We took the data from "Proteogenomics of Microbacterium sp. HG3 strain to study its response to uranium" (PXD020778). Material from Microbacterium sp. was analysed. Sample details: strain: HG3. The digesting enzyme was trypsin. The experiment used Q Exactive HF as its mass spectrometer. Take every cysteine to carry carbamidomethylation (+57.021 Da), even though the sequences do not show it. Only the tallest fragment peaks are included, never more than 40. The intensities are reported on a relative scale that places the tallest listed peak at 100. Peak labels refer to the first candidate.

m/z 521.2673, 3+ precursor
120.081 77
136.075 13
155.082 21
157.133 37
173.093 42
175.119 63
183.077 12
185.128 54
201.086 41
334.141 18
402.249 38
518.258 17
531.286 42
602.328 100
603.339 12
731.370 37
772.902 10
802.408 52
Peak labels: 175.119 [y1], 402.249 [y3], 531.286 [y4], 602.328 [y5], 731.370 [y6], 802.408 [y7], 185.128 [b2], 518.258 [b5], 157.133 [a2], 173.093 [internal EA-CO], 183.077 [internal EA-H2O], 201.086 [internal EA], 334.141 [internal AFD], 120.081 [immonium F]
Ranked matches:
1) LAAFDLEAEAENLR (confidence 0.99)
Elemental formula: C68H108N18O24
Calculated monoisotopic mass: 1560.7784 Da
Precursor mass error: +1.1 ppm
Bonds covered: 8 of 13